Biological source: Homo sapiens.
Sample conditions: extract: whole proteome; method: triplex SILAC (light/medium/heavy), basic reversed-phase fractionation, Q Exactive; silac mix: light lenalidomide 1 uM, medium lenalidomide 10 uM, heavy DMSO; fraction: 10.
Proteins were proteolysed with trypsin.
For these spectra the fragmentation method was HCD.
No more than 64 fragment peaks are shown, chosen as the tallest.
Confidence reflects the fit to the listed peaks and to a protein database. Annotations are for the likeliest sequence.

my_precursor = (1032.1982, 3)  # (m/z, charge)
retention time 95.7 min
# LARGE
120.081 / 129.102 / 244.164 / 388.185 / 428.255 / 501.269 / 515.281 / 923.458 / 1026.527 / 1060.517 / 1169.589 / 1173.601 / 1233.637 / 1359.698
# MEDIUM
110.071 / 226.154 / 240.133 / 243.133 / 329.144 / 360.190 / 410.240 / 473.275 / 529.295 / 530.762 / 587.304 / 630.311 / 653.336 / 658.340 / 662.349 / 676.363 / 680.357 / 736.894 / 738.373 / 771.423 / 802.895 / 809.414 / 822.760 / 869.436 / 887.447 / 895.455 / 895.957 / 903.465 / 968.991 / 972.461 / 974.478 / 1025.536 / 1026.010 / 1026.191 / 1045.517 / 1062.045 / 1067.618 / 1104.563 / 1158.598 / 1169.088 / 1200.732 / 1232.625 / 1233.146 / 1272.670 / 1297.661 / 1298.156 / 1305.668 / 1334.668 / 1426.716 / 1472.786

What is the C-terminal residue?
The residue is lysine (K).

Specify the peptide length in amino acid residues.
Peptide length = 27 residues.

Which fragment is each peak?
110.071: immonium H, 120.081: immonium F, 129.102: y1-H2O, 226.154: y2-H2O, 243.133: internal LE, 244.164: y2, 360.190: a3, 388.185: b3, 410.240: y4-H2O, 473.275: a4, 501.269: b4, 515.281: y5, 530.762: y9++, 587.304: y10++, 630.311: b5, 653.336: b11++, 662.349: y6, 680.357: y12++, 736.894: y13++, 738.373: b13-H2O++, 802.895: b14-H2O++, 809.414: y7, 869.436: b7-H2O, 887.447: b7, 895.455: y16++, 895.957: y16++ isotope, 923.458: y8, 968.991: y17++, 974.478: b8, 1025.536: y18++, 1026.191: parent-H2O+++, 1026.527: parent-NH3+++, 1045.517: b9, 1060.517: y9, 1104.563: y20++, 1158.598: b10, 1169.088: y21++, 1169.589: y21++ isotope, 1173.601: y10, 1233.146: y22++, 1233.637: y22++ isotope, 1272.670: y11, 1297.661: y23++, 1298.156: y23++ isotope, 1305.668: b11, 1359.698: y12, 1472.786: y13

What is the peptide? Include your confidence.
1. (pyro)-QYILEKESALFSTELSVLHNFFSPSPK (near certain)

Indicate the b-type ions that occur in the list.
b3, b4, b5, b7, b8, b9, b10 and b11.

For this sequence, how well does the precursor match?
+0.9 ppm, based on a calculated m/z of 1032.1972.

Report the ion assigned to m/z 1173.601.
That peak, m/z 1173.601, is y10: the last 10 residues (LHNFFSPSPK), charge 1+.